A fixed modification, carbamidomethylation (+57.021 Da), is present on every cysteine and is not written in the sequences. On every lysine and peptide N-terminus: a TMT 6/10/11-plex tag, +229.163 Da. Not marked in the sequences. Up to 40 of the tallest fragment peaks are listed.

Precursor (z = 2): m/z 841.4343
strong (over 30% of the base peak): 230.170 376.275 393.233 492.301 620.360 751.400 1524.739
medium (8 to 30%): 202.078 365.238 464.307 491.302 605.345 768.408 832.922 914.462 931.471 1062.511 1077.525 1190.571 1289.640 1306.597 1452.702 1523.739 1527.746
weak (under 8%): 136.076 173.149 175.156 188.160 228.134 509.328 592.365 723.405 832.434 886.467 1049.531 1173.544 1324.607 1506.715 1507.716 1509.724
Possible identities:
  YVQMYYNDK | 99%
Theoretical neutral mass: 1680.8587 Da; Error: -2.8 ppm; Explained intensity: 83%; Cleavages seen: 8 of 8; Measured neutral mass: 1680.854 Da; Cleavage: one end was not made by the enzyme; Order not shown by the fragments: none
Ion assignments: 376.275 is y1; 491.302 is y2; 605.345 is y3; 768.408 is y4; 931.471 is y5; 1062.511 is y6; 1190.571 is y7; 1289.640 is y8; 393.233 is b1; 492.301 is b2; 620.360 is b3; 751.400 is b4; 914.462 is b5; 1077.525 is b6; 1306.597 is b8; 365.238 is a1; 464.307 is a2; 592.365 is a3; 723.405 is a4; 886.467 is a5; 1049.531 is a6; 832.434 is precursor-H2O++; 832.922 is precursor-NH3++; 228.134 is int. VQ; 136.076 is immonium Y; 230.170 is intact tag

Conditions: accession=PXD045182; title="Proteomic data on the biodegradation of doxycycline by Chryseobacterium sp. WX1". The sample derives from Chryseobacterium sp. P567. Experimental condition: strain: WX1; material: cells; time: 24 h; medium: doxycycline degradation medium. Digestion: trypsin. Precursors were fragmented using HCD; instrument: Orbitrap Exploris 480.